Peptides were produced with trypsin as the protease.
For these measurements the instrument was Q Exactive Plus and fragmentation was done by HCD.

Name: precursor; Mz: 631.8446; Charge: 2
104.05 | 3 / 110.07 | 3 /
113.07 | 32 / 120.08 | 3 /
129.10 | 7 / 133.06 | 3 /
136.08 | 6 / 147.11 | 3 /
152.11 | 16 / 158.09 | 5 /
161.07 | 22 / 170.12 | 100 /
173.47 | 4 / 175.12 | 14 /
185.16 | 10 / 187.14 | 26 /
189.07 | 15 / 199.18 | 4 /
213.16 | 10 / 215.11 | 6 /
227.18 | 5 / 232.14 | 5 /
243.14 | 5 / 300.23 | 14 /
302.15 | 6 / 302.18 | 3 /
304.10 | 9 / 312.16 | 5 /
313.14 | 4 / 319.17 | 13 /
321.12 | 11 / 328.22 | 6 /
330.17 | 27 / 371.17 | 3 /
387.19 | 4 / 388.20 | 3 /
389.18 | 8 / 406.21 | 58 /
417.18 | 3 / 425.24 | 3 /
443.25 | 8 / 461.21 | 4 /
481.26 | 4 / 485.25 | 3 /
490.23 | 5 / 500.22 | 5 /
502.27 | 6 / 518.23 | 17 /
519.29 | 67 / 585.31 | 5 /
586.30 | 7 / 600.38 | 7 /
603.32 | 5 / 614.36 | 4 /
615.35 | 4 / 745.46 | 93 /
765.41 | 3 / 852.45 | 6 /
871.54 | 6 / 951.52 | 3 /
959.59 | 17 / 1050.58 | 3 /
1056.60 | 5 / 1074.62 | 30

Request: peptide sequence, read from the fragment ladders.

The precursor m/z of 631.8446 at charge 2+ translates to a neutral mass of 1261.675 Da.

y ladder as read from the C-terminus, with water plus a proton (19.018) as the base:
y1 175.12: +156.10 = R
y2 232.14: +57.02 = G
y3 319.17: +87.03 = S
y4 406.21: +87.04 = S
y5 519.29: +113.08 = L/I
y7 745.46: +226.17 = a gap consistent with L/I + L/I
y? 959.59: +214.13 = a gap that fits L/I + T (order open)
y? 1074.62: +115.03 = D
Delta mass, final y ion to intact peptide (MH+): 188.06 = a gap that fits G + M, or S + T (order open)

b ladder, read from the N-terminal end, beginning with a proton (1.007):
b2 189.07: +188.06 = a gap that fits G + M, or S + T (order open)
b3 304.10: +115.03 = D
b? 518.23: +214.13 = a gap that fits L/I + T (order open)

Together the steps give [gap 188.06]D[gap 214.13][gap 226.17]LSSGR, with each open stretch written as its mass. L stands for leucine or isoleucine, which have the same mass.

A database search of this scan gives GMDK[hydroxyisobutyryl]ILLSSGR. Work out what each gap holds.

188.06: GM, 188.062 by calculation
214.13: K[hydroxyisobutyryl], 214.132 by calculation
226.17: IL, 226.168 by calculation
The peptide's calculated mass is 1261.670 Da.

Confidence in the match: fairly confident
Assigned peaks:
- 175.12: y1 +R
- 232.14: y2 +G
- 319.17: y3 +S
- 406.21: y4 +S
- 519.29: y5 +L
- 745.46: y7 +IL
- 959.59: y8 +K[hydroxyisobutyryl]
- 1074.62: y9 +D
- 189.07: b2 +GM
- 304.10: b3 +D
- 518.23: b4 +K[hydroxyisobutyryl]
- 158.09: y1-NH3
- 215.11: y2-NH3
- 302.15: y3-NH3
- 388.20: y4-H2O
- 389.18: y4-NH3
- 502.27: y5-NH3
- 614.36: y6-H2O
- 615.35: y6-NH3
- 1056.60: y9-H2O
- 500.22: b4-H2O
- 161.07: a2
- 490.23: a4
- 199.18: int IL-CO
- 227.18: int IL
- 300.23: int K[hydroxyisobutyryl]I-CO
- 328.22: int K[hydroxyisobutyryl]I
- 330.17: int DK[hydroxyisobutyryl]
- 443.25: int DK[hydroxyisobutyryl]I
- 461.21: int MDK[hydroxyisobutyryl]
- 104.05: immonium M